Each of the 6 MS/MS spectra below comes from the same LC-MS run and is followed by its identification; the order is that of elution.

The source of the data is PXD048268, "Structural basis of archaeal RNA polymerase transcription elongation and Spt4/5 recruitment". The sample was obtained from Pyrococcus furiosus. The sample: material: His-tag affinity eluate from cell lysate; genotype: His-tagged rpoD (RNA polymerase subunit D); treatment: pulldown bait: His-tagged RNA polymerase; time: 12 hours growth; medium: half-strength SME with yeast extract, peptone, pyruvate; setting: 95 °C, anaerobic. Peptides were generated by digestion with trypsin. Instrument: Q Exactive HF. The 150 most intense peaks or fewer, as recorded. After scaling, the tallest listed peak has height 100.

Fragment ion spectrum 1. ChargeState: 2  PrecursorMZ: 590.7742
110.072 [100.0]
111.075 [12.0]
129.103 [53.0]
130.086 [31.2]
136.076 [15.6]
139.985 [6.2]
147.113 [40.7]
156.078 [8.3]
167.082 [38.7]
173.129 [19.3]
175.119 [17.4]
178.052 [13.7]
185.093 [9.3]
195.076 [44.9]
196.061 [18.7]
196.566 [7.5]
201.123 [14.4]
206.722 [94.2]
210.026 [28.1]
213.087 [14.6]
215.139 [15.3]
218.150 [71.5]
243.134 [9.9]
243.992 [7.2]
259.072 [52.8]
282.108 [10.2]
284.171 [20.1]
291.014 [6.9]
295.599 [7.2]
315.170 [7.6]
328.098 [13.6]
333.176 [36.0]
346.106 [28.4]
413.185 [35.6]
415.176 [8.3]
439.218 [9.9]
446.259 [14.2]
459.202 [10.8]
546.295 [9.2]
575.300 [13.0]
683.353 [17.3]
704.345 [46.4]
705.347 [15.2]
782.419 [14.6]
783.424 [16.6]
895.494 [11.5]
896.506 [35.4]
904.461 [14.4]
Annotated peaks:
y1-H2O+: 129.10
y1-NH3+: 130.09
y1+: 147.11
y2-NH3+: 201.12
b2-CH4SO+: 213.09
y2+: 218.15
b2-H2O+: 259.07
y3-H2O+: 315.17
y3+: 333.18
b3-H2O+: 346.11
y4+: 446.26
y5+: 575.30
y6+: 704.35
y6+ 13C: 705.35
y8+: 904.46
Possible identities: {"EM(+15.99)SIEEIDAK": "99%"}
Molecular formula: C48H81N11O21S | Monoisotopic mass: 1179.5329 Da | Precursor mass error: +0.8 ppm | Organism: Pyrococcus furiosus

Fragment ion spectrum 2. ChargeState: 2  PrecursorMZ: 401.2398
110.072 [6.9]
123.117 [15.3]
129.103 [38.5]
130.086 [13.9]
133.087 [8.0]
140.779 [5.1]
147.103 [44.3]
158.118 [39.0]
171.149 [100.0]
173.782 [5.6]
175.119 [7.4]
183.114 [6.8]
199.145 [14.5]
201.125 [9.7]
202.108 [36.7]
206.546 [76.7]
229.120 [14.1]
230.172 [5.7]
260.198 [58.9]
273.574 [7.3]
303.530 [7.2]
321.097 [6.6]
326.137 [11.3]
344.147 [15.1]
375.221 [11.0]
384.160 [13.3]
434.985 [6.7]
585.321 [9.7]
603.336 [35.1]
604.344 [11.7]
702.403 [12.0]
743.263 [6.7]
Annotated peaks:
y1-H2O+: 129.10
y1-NH3+: 130.09
a2+: 171.15
b2+: 199.15
y2+: 260.20
internal EVD-H2O: 326.14
internal EVD: 344.15
y3+: 375.22
y5-H2O+: 585.32
y5+: 603.34
y5+ 13C: 604.34
y6+: 702.40
Possible identities: {"VVEVDLK": "95%"}
Molecular formula: C36H64N8O12 | Monoisotopic mass: 800.4644 Da | Precursor mass error: +0.8 ppm | Organism: Pyrococcus furiosus

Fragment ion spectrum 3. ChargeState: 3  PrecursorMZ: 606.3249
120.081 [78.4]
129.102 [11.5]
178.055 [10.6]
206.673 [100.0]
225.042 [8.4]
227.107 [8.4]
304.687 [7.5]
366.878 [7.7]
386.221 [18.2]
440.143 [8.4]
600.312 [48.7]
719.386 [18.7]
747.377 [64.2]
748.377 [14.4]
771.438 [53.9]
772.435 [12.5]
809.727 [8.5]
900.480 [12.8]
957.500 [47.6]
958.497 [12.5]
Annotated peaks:
b2-NH3++: 120.08
y6++: 386.22
b6+: 600.31
a7+: 719.39
b7+: 747.38
b7+ 13C: 748.38
y6+: 771.44
y6+ 13C: 772.44
y7+: 900.48
y8+: 957.50
y8+ 13C: 958.50
Possible identities: {"RVDGTAFIGEPEEKLR": "90%"}
Molecular formula: C79H129N23O26 | Monoisotopic mass: 1815.9479 Da | Precursor mass error: +2.7 ppm | Organism: Pyrococcus furiosus

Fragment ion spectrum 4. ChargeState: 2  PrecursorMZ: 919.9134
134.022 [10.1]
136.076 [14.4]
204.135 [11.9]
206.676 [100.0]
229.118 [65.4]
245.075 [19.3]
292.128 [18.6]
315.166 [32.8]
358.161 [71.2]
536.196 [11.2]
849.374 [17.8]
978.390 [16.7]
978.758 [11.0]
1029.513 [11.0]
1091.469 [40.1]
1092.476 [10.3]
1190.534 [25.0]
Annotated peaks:
immonium Y: 136.08
y2+: 204.14
b2+: 229.12
internal DE: 245.08
internal YQ: 292.13
y3-H2O+: 315.17
b3+: 358.16
internal DEYQ: 536.20
y8+: 978.39
y9+: 1091.47
y9+ 13C: 1092.48
y10+: 1190.53
Possible identities: {"LDEYQVLEEEEEEGK": "90%"}
Molecular formula: C78H119N17O34 | Monoisotopic mass: 1837.8105 Da | Precursor mass error: +0.9 ppm

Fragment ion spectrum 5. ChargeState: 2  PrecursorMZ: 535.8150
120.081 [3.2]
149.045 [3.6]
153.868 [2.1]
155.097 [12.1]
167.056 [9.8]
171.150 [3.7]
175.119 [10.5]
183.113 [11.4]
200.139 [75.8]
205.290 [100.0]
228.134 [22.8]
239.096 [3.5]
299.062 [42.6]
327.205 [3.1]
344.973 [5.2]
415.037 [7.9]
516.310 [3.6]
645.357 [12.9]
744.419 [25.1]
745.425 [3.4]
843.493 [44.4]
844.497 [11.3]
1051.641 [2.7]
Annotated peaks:
y1+: 175.12
a2+: 200.14
b2+: 228.13
b3+: 327.21
y4+: 516.31
y5+: 645.36
y6+: 744.42
y6+ 13C: 745.43
y7+: 843.49
y7+ 13C: 844.50
Possible identities: {"NIVVEEIVR": "99%"}
Molecular formula: C47H83N13O15 | Monoisotopic mass: 1069.6132 Da | Precursor mass error: +2.1 ppm | Organism: Pyrococcus furiosus

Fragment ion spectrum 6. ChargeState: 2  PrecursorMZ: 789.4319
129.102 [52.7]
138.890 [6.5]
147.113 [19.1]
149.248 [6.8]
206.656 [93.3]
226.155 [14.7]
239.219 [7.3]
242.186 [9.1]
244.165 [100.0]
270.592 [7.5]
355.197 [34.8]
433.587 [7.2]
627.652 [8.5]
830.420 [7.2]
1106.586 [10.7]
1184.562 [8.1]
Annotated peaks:
y1-H2O+: 129.10
y1+: 147.11
y2-H2O+: 226.16
b2+: 242.19
y2+: 244.17
y3-H2O+: 355.20
b9+: 1106.59
Possible identities: {"KLEM(+15.99)LQAYLVEPK": "90%"}
Molecular formula: C72H120N16O21S | Monoisotopic mass: 1576.8535 Da | Precursor mass error: -2.7 ppm | Organism: Pyrococcus furiosus